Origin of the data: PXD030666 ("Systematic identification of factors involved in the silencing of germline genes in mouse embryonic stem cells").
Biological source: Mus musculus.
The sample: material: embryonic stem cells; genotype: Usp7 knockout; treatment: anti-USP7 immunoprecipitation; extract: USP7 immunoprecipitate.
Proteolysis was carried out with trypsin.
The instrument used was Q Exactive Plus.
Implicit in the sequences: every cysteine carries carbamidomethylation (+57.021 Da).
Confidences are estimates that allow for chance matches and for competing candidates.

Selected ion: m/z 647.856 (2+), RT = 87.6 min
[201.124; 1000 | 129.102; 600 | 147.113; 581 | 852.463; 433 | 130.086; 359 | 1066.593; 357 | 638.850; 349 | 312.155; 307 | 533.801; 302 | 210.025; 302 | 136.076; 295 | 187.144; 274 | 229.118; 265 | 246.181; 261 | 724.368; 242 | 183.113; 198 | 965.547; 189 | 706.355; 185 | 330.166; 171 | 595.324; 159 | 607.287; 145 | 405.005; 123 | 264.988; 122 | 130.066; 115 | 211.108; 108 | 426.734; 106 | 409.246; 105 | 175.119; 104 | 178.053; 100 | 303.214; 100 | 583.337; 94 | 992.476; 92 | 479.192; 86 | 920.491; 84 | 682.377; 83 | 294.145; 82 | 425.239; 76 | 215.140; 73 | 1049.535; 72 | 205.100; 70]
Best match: EVTIKEWYVK, probability 99%
Calculated monoisotopic mass: 1293.6969 Da; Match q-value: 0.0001; Source protein: Lipoamide acyltransferase component of branched-chain alpha-keto acid dehydrogenase complex, mitochondrial (Dbt, P53395); Location: 78-87; Protein's organism: Mus musculus; Residues whose order the peaks leave open: none
Identified fragments: y1-H2O at 129.102 | y1-NH3 at 130.086 | imm. Y at 136.076 | y1 at 147.113 | internal-TI-CO at 187.144 | a2 at 201.124 | b2-H2O at 211.108 | internal-TI at 215.140 | b2 at 229.118 | y2 at 246.181 | b3-H2O at 312.155 | b3 at 330.166 | y3 at 409.246 | b4-H2O at 425.239 | y6^2 at 426.734 | internal-EWY at 479.192 | y8^2 at 533.801 | y9^2 at 583.337 | y4 at 595.324 | internal-KEWY at 607.287 | parent-H2O^2 at 638.850 | b6-H2O at 682.377 | y5-H2O at 706.355 | y5 at 724.368 | y6 at 852.463 | y7 at 965.547 | b8 at 1049.535 | y8 at 1066.593